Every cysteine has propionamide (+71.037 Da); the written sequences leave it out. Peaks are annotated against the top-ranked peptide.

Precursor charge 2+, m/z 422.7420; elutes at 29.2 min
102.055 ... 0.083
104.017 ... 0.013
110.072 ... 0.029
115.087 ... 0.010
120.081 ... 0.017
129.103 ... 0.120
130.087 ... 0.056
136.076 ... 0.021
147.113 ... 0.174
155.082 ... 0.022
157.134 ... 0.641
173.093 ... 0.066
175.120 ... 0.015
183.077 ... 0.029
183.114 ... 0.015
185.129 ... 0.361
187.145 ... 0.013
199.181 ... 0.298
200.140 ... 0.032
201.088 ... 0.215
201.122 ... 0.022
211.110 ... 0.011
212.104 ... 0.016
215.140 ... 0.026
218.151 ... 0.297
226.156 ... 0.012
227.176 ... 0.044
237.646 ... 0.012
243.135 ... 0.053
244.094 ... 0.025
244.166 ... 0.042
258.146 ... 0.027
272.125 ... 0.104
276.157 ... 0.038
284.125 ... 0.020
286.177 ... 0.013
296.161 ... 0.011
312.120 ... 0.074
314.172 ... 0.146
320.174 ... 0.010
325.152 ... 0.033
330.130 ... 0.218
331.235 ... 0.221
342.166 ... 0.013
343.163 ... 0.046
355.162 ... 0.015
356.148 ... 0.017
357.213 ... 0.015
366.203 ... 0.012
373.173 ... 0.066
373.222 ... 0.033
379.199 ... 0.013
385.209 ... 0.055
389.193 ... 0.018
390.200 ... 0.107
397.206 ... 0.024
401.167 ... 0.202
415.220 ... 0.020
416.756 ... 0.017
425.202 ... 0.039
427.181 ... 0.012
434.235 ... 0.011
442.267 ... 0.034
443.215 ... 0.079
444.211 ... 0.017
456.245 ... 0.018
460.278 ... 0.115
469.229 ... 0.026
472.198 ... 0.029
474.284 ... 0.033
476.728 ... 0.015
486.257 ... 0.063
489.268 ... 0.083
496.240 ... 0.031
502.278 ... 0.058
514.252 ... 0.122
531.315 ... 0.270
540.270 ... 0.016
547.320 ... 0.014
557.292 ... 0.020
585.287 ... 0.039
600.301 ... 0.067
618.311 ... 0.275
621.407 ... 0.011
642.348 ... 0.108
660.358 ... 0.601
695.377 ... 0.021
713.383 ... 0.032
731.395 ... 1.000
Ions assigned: y1 147.113, y2 218.151, y3 331.235, y4 460.278, y5 531.315, y6 660.358, y7 731.395, y7(2+) 366.203, b2 185.129, b3 314.172, b4 385.209, b5 514.252, y1-H2O 129.103, y1-NH3 130.087, y2-H2O 200.140, y2-NH3 201.122, y4-H2O 442.267, y6-H2O 642.348, y7-H2O 713.383, b3-H2O 296.161, b5-H2O 496.240, a2 157.134, a3 286.177, a4 357.213, a5 486.257, int AE-CO 173.093, int AE-H2O 183.077, int AE 201.088, int EL-CO 215.140, int EL 243.135, int AEA 272.125, int EAE-H2O 312.120, int EAE 330.130, int AEAE 401.167, int EAEL 443.215, imm E 102.055
Possible sequences: {"LAEAELAK": "99%"}
PTMs: none
Chemical formula: C37H65N9O13
Monoisotopic mass: 843.4702 Da
Precursor mass error: -0.9 ppm
Intensity explained: 75%
Backbone bonds with an ion: 7 of 7
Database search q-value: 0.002
Precursor neutral mass: 843.469 Da
Stretches of unproven order: none

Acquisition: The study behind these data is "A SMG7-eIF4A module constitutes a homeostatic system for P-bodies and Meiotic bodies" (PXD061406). The sample was prepared from Arabidopsis thaliana. Proteolytic enzyme: trypsin. Run on LTQ Orbitrap Elite, fragmented with HCD.